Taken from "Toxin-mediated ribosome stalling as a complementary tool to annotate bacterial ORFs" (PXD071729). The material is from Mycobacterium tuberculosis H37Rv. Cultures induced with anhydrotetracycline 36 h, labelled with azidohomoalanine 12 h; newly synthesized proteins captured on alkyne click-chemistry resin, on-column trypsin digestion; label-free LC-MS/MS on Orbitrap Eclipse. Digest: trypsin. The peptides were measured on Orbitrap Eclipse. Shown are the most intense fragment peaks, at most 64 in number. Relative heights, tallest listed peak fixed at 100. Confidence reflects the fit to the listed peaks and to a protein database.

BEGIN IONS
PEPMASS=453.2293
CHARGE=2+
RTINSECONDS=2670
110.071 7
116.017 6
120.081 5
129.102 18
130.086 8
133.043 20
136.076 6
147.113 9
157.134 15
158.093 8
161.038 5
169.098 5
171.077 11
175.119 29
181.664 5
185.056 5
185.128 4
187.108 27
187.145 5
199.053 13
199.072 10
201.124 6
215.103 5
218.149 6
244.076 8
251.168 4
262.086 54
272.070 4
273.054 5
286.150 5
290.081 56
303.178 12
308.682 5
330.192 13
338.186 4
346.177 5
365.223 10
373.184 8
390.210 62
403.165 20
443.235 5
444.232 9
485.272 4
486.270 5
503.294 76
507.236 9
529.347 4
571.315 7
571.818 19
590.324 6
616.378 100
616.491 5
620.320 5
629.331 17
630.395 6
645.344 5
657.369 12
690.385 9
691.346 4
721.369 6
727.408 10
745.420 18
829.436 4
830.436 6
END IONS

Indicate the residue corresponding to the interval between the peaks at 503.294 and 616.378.
The step is 113.084; leucine or isoleucine (L/I) has residue mass 113.084 and matches it.

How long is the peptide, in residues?
The peptide is 8 residues long.

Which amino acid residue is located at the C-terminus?
R, that is, arginine.

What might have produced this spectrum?
C(+57.02)ELLSGAR
Estimated confidence: 99%

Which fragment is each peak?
{"y1": 175.119, "y3": 303.178, "y4": 390.210, "y5": 503.294, "y6": 616.378, "y7": 745.420, "b2": 290.081, "b3": 403.165, "y1-17": 158.093, "y3-17": 286.150, "y4-17": 373.184, "y5-17": 486.270, "y7-18": 727.408, "b2-18": 272.070, "a1": 133.043, "a2": 262.086, "internal LS": 201.124}

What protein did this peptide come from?
Mannose-1-phosphate guanylyltransferase (manB, L7N6A5), residues 334 to 341.

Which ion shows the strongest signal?
m/z 616.378 is labelled y6, which refers to the last 6 residues (LLSGAR), charge 1+.

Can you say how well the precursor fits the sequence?
Using the theoretical m/z of 453.2291, one obtains an error of +0.4 ppm.

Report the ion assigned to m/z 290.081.
At m/z 290.081 the ion is b2, which denotes the first 2 residues (CE), charge 1+.